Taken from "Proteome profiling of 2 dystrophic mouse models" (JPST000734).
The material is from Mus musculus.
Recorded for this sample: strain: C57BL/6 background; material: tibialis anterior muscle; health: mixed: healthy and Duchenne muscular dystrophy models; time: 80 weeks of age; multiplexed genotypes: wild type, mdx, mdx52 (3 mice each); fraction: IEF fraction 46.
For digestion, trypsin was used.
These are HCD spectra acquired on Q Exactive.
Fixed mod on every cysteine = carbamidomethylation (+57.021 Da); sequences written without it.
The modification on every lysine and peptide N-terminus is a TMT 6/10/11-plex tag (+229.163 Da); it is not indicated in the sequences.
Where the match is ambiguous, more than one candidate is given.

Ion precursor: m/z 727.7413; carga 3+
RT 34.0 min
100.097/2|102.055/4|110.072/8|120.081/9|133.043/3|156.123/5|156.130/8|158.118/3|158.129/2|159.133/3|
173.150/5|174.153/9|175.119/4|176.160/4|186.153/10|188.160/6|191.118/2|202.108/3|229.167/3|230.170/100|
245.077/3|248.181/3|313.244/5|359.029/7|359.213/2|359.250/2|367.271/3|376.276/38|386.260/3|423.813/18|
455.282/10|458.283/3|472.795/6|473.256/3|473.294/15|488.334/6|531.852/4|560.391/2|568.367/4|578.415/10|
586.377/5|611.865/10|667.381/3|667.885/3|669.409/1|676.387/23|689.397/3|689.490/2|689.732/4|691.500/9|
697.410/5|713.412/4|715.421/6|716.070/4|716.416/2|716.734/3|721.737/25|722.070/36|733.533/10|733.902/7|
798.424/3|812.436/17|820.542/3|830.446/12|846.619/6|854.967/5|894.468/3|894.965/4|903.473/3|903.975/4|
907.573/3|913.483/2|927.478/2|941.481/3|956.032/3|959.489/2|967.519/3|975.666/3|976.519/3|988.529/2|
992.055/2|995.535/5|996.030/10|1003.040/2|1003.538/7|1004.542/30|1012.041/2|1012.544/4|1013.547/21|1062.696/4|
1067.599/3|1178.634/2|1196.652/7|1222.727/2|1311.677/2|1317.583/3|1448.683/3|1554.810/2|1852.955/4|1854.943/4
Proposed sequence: TAAEAAN[Deamidated]MSEELKK, 0.30 or another sequence or form, 0.70
Neutral mass: 2180.202 Da
Peak annotations: Imm-E (102.055), whole tag (230.170), y1-NH3 (359.250), y2++ (367.271), y1 (376.276), y3++ (423.813), b3-H2O (455.282), b3 (473.294), y4++ (488.334), parent-H2O+++ (721.737), parent-NH3+++ (722.070), y2 (733.533), y3 (846.619), y11++ (854.967), b13-H2O++ (894.468), b13-NH3++ (894.965), b13++ (903.473), b13++ 13C (903.975), y4 (975.666), b11-H2O (1317.583), b12 (1448.683)